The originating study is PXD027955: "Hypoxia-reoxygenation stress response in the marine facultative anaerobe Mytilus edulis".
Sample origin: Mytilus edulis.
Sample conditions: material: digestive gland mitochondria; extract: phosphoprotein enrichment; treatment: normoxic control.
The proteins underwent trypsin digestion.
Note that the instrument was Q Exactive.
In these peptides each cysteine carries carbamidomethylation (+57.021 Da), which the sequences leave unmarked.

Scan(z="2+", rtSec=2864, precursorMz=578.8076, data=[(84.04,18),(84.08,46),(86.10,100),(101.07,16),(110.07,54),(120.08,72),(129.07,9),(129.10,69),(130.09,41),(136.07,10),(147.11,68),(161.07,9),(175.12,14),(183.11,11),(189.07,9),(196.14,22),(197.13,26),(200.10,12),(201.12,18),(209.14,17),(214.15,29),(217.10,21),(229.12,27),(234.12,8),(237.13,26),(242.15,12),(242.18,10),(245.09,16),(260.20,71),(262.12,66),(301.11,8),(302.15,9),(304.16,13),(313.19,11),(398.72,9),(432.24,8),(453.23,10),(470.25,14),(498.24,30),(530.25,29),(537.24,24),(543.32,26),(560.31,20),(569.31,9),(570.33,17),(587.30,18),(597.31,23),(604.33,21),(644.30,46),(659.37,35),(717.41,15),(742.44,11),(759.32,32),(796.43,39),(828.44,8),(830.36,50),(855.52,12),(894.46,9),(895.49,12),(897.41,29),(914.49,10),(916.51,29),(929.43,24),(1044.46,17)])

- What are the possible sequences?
  * FNVHVQGDLK 0.99

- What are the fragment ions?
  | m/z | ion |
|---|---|
| 84.04 | imm Q-NH3 |
| 84.08 | imm K-NH3 |
| 86.10 | imm L/I |
| 101.07 | imm Q |
| 110.07 | imm H |
| 120.08 | imm F |
| 129.10 | y1-H2O |
| 130.09 | y1-NH3 |
| 147.11 | y1 |
| 201.12 | internal DL-CO |
| 209.14 | internal VH-CO |
| 229.12 | internal DL |
| 234.12 | a2 |
| 237.13 | internal VH |
| 242.18 | y2-H2O |
| 245.09 | b2-NH3 |
| 260.20 | y2 |
| 262.12 | b2 |
| 301.11 | internal QGD |
| 398.72 | y7²⁺ |
| 432.24 | y4 |
| 498.24 | b4 |
| 560.31 | y5 |
| 569.31 | a5 |
| 597.31 | b5 |
| 659.37 | y6 |
| 796.43 | y7 |
| 895.49 | y8 |
| 897.41 | b8 |

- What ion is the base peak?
  It is imm L/I at m/z 86.10: the immonium ion of leucine or isoleucine.

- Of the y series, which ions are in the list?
  y1, y2, y4, y5, y6, y7 and y8.

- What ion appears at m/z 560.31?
  That's y5 at m/z 560.31, in other words the last 5 residues (QGDLK), charge 1+.